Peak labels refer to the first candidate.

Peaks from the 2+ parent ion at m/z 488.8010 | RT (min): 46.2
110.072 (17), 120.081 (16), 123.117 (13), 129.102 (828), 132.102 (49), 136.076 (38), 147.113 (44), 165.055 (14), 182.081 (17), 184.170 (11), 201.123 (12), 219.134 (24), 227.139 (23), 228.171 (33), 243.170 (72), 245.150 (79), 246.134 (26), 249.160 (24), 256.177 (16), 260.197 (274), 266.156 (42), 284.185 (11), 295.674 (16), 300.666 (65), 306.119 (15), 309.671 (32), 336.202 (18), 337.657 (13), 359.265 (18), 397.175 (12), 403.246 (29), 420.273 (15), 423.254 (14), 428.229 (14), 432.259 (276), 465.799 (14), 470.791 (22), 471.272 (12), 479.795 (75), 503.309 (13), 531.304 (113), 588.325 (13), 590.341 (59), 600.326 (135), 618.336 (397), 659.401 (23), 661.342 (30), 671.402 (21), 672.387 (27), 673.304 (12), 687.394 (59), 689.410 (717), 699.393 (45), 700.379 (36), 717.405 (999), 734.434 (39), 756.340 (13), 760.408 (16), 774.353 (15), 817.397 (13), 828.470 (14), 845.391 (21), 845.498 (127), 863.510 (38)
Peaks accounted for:
120.081 → imm(F)
132.102 → y1
228.171 → VK internal
243.170 → y2-NH3
256.177 → b2
260.197 → y2
266.156 → b4^2
300.666 → b5-H2O^2
309.671 → b5^2
359.265 → y3
403.246 → b3
423.254 → b7^2
479.795 → p-H2O^2
503.309 → a4
531.304 → b4
590.341 → a5
600.326 → b5-H2O
618.336 → b5
689.410 → a6
699.393 → b6-H2O
700.379 → b6-NH3
717.405 → b6
828.470 → b7-NH3
845.498 → b7
Candidate: RVFQSVKI
Match confidence: very high, 99%
Mods: none; Precursor mass error: +0.9 ppm; Bonds covered: 6 of 7; From protein: Ras GTPase-activating protein 3 (RASA3, Q14644); Protein positions: 9-16; Taxon: Homo sapiens; Neutral mass: 975.587 Da; Stretches of unproven order: R1-V2

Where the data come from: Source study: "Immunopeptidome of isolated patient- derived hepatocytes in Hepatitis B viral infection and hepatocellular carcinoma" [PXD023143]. Taxon: Homo sapiens. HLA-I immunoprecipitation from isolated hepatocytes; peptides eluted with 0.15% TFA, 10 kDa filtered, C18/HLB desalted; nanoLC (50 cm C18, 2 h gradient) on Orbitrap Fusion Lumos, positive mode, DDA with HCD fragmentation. Conditions of this sample: extract: HLA-I bound peptides (immunoprecipitation). No digest: the peptides were measured without adding a protease. MS instrument: Orbitrap Fusion Lumos | fragmentation: HCD.